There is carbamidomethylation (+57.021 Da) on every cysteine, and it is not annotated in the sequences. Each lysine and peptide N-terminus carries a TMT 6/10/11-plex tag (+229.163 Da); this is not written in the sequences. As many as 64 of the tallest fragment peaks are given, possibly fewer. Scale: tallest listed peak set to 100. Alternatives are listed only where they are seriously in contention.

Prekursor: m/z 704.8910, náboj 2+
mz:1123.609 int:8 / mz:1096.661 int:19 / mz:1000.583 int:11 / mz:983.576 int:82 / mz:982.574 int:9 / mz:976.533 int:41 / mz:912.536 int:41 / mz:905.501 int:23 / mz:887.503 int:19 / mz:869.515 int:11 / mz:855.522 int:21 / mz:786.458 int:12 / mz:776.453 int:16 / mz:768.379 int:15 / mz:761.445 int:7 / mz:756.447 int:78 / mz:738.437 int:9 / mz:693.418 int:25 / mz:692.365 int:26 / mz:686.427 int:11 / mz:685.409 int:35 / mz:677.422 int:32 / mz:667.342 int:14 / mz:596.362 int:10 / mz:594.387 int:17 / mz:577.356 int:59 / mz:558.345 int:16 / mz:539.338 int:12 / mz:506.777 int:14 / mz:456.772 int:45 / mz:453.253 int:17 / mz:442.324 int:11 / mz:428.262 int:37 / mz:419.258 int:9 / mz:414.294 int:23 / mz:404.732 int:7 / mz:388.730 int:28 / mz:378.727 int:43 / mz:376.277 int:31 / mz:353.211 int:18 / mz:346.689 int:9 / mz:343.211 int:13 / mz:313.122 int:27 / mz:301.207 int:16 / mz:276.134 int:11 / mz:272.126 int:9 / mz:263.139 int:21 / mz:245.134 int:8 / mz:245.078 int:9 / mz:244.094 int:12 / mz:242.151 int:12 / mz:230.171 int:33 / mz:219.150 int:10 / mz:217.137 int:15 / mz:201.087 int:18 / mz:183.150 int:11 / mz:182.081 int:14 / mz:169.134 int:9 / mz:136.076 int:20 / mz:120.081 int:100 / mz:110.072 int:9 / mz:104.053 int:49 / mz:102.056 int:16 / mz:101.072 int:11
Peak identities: {"182.081": "y1", "313.122": "y2", "442.324": "b2", "685.409": "b4", "756.447": "b5", "855.522": "b6", "912.536": "b7", "983.576": "b8", "1096.661": "b9", "539.338": "b3-17", "738.437": "b5-18", "242.151": "GAL internal", "102.056": "E immonium", "104.053": "M immonium", "136.076": "Y immonium", "230.171": "intact tag"}
Ranked matches: {"VLNEAVGALMY": 0.99}
PTMs: only the fixed ones
Formula: C61[13C]4H106N13[15N]O18S
Monoisotopic mass: 1407.7635 Da
Precursor mass error: +2.8 ppm
Explained intensity: 34%
Cleavages seen: 8 of 10
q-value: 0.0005
Measured neutral mass: 1407.767 Da
Specificity: one end was not made by the enzyme
Residues whose order the peaks leave open: V1-L2, N3-E4

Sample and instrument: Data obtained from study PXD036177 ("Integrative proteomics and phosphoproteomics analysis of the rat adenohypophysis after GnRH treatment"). Sample species: Rattus norvegicus. Adenohypophysis lysed in 8 M urea, reduced, alkylated, trypsin digested, TMT labelled, high-pH reverse-phase fractionated, IMAC phosphopeptide enrichment; EASY-nLC 1200 nanoLC coupled to Q Exactive HF-X, DDA, MaxQuant. The digest was prepared with trypsin. Fragmentation = HCD.